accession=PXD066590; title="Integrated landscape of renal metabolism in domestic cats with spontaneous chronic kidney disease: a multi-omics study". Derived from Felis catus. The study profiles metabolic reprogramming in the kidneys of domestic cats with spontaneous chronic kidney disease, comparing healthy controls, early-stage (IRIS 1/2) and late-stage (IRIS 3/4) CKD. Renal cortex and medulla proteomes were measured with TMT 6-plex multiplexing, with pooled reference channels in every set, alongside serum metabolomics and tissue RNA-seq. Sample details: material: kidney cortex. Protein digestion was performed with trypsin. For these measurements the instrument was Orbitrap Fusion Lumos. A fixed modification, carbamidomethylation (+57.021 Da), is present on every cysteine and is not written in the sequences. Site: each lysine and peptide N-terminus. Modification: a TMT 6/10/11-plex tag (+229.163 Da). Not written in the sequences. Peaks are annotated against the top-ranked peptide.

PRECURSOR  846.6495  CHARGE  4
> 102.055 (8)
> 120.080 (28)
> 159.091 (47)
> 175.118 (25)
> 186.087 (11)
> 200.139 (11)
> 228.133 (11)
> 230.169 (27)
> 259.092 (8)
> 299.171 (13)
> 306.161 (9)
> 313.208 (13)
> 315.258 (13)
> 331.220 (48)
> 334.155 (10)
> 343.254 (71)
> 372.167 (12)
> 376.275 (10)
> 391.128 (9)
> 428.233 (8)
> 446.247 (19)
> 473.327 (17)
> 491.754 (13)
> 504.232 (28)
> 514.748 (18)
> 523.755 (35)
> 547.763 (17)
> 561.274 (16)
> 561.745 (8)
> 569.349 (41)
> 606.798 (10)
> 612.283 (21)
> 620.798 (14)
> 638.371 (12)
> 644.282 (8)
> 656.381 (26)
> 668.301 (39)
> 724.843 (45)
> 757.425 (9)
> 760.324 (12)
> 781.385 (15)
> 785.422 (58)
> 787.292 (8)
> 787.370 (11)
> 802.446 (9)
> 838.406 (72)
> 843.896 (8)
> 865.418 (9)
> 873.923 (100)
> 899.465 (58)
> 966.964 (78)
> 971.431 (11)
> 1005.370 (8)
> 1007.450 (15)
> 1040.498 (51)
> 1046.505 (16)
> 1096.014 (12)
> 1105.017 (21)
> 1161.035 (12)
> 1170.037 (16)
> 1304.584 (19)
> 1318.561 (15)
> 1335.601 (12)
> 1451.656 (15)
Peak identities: 102.055 = Imm-E, 120.080 = Imm-F, 159.091 = Imm-W, 175.118 = y1, 186.087 = internal AN, 200.139 = internal NL-CO, 228.133 = internal NL, 230.169 = tag ion, 259.092 = internal EE, 299.171 = internal ANL, 306.161 = internal FW-CO, 313.208 = y2-H2O, 315.258 = a1, 331.220 = y2, 334.155 = internal FW, 343.254 = b1, 372.167 = internal WAN, 391.128 = internal ENM[+15.9949], 428.233 = y3-H2O, 446.247 = y3, 504.232 = y8 2+, 561.274 = y4, 561.745 = y9 2+, 569.349 = b3, 638.371 = b4-H2O, 656.381 = b4, 668.301 = y12 2+, 724.843 = y13 2+, 757.425 = a5, 760.324 = y6-NH3, 781.385 = y14 2+, 785.422 = b5, 838.406 = y15 2+, 865.418 = y16-NH3 2+, 873.923 = y16 2+, 899.465 = b6, 966.964 = y17 2+, 1007.450 = y8, 1040.498 = y18 2+, 1046.505 = b7, 1096.014 = y19-H2O 2+, 1105.017 = y19 2+, 1161.035 = y20-NH3 2+, 1304.584 = b9, 1318.561 = y12-NH3, 1335.601 = y12, 1451.656 = b10
Shortlist:
- LPESENM[+15.9949]EEFWANLIGGVDMVTDDDRR (confidence 99%)
Mods: oxidation on M7 | Calculated mass: 3382.5649 Da | Error: +1.2 ppm | Intensity explained: 84% | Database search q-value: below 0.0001 | Measured neutral mass: 3382.569 Da | Stretches of unproven order: P2-E3, G16-V18, M20-D23